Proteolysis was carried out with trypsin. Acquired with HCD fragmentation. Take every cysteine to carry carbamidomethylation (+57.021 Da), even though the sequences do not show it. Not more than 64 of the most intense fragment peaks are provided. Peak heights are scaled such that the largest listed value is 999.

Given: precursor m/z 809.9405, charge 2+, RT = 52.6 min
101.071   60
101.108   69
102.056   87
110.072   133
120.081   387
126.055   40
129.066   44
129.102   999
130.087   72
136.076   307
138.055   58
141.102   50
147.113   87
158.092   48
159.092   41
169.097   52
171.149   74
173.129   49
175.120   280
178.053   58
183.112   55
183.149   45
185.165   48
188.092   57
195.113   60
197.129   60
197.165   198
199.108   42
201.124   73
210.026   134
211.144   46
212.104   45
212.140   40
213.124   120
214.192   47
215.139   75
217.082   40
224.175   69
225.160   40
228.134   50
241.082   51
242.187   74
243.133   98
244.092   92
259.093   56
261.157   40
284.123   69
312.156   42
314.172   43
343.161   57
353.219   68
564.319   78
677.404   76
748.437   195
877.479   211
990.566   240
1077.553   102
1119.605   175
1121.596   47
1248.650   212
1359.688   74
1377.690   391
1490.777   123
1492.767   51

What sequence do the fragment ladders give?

The precursor at m/z 809.9405 with charge 2+ has a neutral mass of 1617.866 Da.

y ladder as read from the C-terminus, with water plus a proton (19.018) as the base:
y1 175.120: +156.102 = R
y? 564.319: +389.199 = an unassigned stretch
y? 677.404: +113.085 = L/I
y? 748.437: +71.033 = A
y? 877.479: +129.042 = E
y? 990.566: +113.087 = L/I
y? 1119.605: +129.039 = E
y? 1248.650: +129.045 = E
y? 1377.690: +129.040 = E
y? 1490.777: +113.087 = L/I
From the final y ion to the whole peptide (MH+): 128.10 = K

From these steps alone: KLEEELEAL<gap 389.199>R. Any L could be I.

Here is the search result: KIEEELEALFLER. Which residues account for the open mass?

Gap 389.199 -> FLE (389.195)
Total: 1617.861 Da calculated, 1617.866 Da from the precursor.

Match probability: 0.99
Ions assigned: 175.12 [y1]; 564.32 [y4]; 677.40 [y5]; 748.44 [y6]; 877.48 [y7]; 990.57 [y8]; 1119.61 [y9]; 1248.65 [y10]; 1377.69 [y11]; 1490.78 [y12]; 242.19 [b2]; 158.09 [y1-NH3]; 1359.69 [y11-H2O]; 224.18 [b2-H2O]; 225.16 [b2-NH3]; 353.22 [b3-H2O]; 101.11 [a1]; 214.19 [a2]; 215.14 [int IE-CO]; 241.08 [int EE-H2O]; 243.13 [int IE]; 259.09 [int EE]; 314.17 [int LEA]; 102.06 [E immonium]; 120.08 [F immonium]